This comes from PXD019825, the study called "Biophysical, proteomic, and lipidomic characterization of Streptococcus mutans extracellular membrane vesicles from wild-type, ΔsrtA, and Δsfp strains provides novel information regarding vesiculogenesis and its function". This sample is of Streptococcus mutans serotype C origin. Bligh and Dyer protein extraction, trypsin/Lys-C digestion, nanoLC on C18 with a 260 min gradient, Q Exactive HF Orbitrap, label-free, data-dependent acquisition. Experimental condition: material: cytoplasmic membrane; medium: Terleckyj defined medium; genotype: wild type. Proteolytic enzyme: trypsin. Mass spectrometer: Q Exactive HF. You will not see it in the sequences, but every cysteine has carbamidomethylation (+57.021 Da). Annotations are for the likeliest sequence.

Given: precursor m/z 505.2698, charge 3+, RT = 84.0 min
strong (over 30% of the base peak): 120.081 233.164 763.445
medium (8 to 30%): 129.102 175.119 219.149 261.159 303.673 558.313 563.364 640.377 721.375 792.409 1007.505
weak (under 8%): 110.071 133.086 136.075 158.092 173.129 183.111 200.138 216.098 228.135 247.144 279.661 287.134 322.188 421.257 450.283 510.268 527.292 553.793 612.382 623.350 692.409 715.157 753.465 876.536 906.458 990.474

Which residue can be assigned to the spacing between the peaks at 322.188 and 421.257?
The difference is 99.069, which corresponds to valine (V), residue mass 99.068.

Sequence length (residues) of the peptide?
It has 12 residues.

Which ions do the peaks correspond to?
110.071 -> imm H, 120.081 -> imm F, 136.075 -> imm Y, 158.092 -> y1-NH3, 175.119 -> y1, 216.098 -> int. TN, 219.149 -> int. FV-CO, 233.164 -> a2, 247.144 -> int. FV, 261.159 -> b2, 279.661 -> y4(2+), 287.134 -> int. TNA, 322.188 -> y2, 421.257 -> y3, 553.793 -> y9(2+), 558.313 -> y4, 721.375 -> y5, 792.409 -> y6, 906.458 -> y7, 990.474 -> y8-NH3, 1007.505 -> y8

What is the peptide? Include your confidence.
FLFVTNAYHVFR
ID confidence: 99%

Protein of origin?
YdcF family protein (IGS65_006340, A0AAX1K0R5), residues 266 to 277.

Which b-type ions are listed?
b2.

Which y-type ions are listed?
y1, y2, y3, y4, y5, y6, y7, y8 and y9.

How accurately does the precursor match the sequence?
The calculated value is m/z 505.2699, and the resulting error is -0.1 ppm.